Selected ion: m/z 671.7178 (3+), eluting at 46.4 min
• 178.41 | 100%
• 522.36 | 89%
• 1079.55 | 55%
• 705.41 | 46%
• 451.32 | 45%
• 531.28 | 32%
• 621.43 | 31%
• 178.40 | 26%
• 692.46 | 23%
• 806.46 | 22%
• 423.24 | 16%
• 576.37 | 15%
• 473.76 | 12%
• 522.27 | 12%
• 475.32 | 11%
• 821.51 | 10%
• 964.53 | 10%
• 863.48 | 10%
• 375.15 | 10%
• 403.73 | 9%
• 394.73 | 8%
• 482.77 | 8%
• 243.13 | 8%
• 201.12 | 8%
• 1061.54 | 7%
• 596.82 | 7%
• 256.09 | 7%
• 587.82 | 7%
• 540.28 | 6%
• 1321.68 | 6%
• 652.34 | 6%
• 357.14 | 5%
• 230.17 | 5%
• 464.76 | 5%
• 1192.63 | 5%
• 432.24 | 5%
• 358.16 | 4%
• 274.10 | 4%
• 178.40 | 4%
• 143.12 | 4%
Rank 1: [+304.2071]-GLTETGTDLEAVAK[+304.2071], probability 0.99
PTMs: a TMTpro tag on the N-terminus and a TMTpro tag on K14
Elemental formula: C75[13C]14H151N17[15N]4O30
Precursor mass error: +1.4 ppm
Explained intensity: 60%
Bonds covered: 12 of 13
Species: Homo sapiens
Annotation:
- 243.13: int(LE)
- 256.09: int(GTD-H2O)
- 274.10: int(GTD)
- 358.16: int(DLE)
- 375.15: int(TGTD)
- 451.32: y1+
- 475.32: b2+
- 522.36: y2+
- 576.37: b3+
- 621.43: y3+
- 692.46: y4+
- 705.41: b4+
- 806.46: b5+
- 821.51: y5+
- 863.48: b6+
- 964.53: b7+
- 1061.54: b8-H2O+
- 1079.55: b8+
- 1192.63: b9+
- 1321.68: b10+

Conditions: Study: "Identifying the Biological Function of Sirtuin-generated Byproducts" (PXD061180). Sample organism: Homo sapiens. Sample conditions: strain: HCT116; material: cell lysate; extract: soluble fraction after 48-58 °C heat gradient; multiplexed treatments: water control, O-acetyl-ADP-ribose, ADP-ribose, nicotinamide, NAD, AMP (1 mM each). Cleaved with trypsin. Instrument: Orbitrap Fusion Lumos; fragmentation: HCD.